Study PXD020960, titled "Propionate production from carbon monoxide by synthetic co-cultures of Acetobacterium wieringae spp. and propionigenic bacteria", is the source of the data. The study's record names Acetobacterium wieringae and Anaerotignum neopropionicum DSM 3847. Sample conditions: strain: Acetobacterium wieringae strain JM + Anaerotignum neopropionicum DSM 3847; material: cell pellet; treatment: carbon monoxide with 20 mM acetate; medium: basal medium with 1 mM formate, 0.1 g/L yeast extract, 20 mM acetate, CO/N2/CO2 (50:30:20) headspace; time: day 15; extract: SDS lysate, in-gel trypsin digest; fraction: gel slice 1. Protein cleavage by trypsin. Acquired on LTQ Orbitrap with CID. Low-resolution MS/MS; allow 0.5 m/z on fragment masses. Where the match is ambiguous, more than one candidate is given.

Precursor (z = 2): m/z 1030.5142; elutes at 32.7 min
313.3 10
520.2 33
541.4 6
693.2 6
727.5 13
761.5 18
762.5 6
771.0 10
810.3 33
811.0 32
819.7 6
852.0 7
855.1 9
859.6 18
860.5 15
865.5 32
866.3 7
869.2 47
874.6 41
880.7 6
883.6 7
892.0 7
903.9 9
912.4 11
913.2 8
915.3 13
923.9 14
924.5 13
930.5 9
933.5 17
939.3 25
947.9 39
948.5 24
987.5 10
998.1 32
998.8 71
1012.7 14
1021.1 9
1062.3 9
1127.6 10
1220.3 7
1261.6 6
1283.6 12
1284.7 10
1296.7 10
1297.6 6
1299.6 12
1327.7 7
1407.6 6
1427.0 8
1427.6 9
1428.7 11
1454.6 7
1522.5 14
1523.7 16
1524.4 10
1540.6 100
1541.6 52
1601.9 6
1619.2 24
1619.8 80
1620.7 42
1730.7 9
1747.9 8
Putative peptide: NVVQPM[Oxidation]NAQEGDKLPVSAF
Assignment confidence: 0.99
Molecular formula: C89H142N24O30S | Precursor error: +4.6 ppm | Matched intensity: 58% | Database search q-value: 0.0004 | Protein match: Pyruvate:ferredoxin oxidoreductase (nifJ_3, A0A136WEC6) | Protein's organism: Anaerotignum neopropionicum | Observed mass: 2059.014 Da | Termini: one end was not made by the enzyme | Order taken from the database: N1-V2, M6-N7, A8-Q9, G11-D12, P15-V16
Peak assignments: 520.2 y5, 761.5 y7, 933.5 y9, 1062.3 y10, 1261.6 y12, 1522.5 y14, 1619.8 y15, 810.3 y15^2+, 1747.9 y16, 874.6 y16^2+, 923.9 y17^2+, 313.3 b3, 1127.6 b10, 1299.6 b12, 1427.6 b13, 1540.6 b14, 771.0 b14^2+, 869.2 b16^2+, 912.4 b17^2+, 947.9 b18^2+, 1601.9 y15-18, 1730.7 y16-17, 865.5 y16-18^2+, 1523.7 b14-17, 762.5 y7 isotope, 1541.6 b14 isotope, 1620.7 y15 isotope